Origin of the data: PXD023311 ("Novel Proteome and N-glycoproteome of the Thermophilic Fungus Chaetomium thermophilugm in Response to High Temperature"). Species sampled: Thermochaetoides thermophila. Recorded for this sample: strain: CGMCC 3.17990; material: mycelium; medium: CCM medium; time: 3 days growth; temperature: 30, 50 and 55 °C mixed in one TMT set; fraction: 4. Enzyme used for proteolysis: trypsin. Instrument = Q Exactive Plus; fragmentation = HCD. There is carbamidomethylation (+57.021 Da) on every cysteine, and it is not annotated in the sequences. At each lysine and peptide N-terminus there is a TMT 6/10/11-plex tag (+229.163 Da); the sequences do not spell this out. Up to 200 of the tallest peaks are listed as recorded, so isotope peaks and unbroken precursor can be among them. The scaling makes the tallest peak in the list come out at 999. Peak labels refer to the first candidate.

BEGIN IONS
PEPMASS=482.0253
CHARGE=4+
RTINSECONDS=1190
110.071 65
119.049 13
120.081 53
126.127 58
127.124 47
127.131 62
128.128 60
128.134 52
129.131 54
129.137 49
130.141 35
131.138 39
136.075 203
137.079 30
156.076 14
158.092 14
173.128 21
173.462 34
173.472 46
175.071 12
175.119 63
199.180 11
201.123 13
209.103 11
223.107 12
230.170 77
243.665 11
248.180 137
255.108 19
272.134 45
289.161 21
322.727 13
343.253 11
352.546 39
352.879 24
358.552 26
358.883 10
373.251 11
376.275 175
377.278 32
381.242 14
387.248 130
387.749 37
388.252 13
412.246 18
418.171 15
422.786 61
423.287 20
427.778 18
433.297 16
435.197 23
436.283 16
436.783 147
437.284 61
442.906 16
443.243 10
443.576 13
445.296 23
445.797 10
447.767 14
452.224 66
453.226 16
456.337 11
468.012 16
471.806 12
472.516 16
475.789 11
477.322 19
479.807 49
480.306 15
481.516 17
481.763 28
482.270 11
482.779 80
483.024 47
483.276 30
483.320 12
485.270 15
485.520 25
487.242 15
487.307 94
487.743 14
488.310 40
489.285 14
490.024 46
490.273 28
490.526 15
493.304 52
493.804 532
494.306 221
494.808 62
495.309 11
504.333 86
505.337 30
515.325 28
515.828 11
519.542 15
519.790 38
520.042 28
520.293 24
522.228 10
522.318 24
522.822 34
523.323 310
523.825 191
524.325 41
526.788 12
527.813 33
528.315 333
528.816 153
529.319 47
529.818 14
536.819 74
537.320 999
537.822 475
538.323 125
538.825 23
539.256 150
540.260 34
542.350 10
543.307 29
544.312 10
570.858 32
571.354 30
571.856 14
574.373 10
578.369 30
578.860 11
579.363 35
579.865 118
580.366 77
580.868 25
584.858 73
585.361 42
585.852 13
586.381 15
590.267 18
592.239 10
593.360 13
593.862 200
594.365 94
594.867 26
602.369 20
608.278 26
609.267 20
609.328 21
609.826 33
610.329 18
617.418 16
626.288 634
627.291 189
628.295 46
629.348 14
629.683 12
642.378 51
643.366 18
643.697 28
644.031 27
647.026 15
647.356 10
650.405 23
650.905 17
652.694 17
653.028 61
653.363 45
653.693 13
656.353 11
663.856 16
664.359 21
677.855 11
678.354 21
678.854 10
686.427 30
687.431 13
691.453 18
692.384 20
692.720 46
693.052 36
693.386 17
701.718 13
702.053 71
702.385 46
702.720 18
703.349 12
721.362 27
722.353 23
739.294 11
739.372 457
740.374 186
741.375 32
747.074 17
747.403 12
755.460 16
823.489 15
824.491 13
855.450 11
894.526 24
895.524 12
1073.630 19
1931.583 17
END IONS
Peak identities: 126.127 reporter ion | 127.124 reporter ion | 127.131 reporter ion | 128.128 reporter ion | 128.134 reporter ion | 129.131 reporter ion | 129.137 reporter ion | 130.141 reporter ion | 131.138 reporter ion | 136.075 imm Y | 137.079 imm Y iso1 | 158.092 y1-17 | 173.128 int SI-28 | 175.071 int SS | 175.119 y1 | 201.123 int SI | 230.170 cleaved tag | 272.134 y2-17 | 289.161 y2 | 322.727 b2^2+ | 387.248 b3^2+ | 387.749 b3^2+ iso1 | 388.252 b3^2+ iso2 | 427.778 b4-18^2+ | 435.197 y3-17 | 436.783 b4^2+ | 437.284 b4^2+ iso1 | 452.224 y3 | 453.226 y3 iso1 | 493.804 b5^2+ | 494.306 b5^2+ iso1 | 494.808 b5^2+ iso2 | 495.309 b5^2+ iso3 | 522.228 y4-17 | 528.315 b6-18^2+ | 528.816 b6-18^2+ iso1 | 529.319 b6-18^2+ iso2 | 529.818 b6-18^2+ iso3 | 537.320 b6^2+ | 537.822 b6^2+ iso1 | 538.323 b6^2+ iso2 | 538.825 b6^2+ iso3 | 539.256 y4 | 540.260 y4 iso1 | 584.858 b7-18^2+ | 585.361 b7-18^2+ iso1 | 593.862 b7^2+ | 594.365 b7^2+ iso1 | 594.867 b7^2+ iso2 | 608.278 y5-18 | 609.267 y5-17 | 626.288 y5 | 627.291 y5 iso1 | 628.295 y5 iso2 | 650.405 b8^2+ | 650.905 b8^2+ iso1 | 721.362 y6-18 | 739.372 y6 | 740.374 y6 iso1 | 741.375 y6 iso2 | 1073.630 b6
Proposed peptide: KGEVNSIISSYNR, very strong, 99%
PTMs: only the fixed ones | Monoisotopic mass: 1924.0784 Da | Mass error: -3.3 ppm | Share of listed intensity explained: 62% | Bonds covered: 11 of 12 | Protein match: Aconitate hydratase, mitochondrial (CTHT_0048840, G0SB45) | Position in protein: 446-458 | Species: Chaetomium thermophilum | Residues the ladder does not order: K1-G2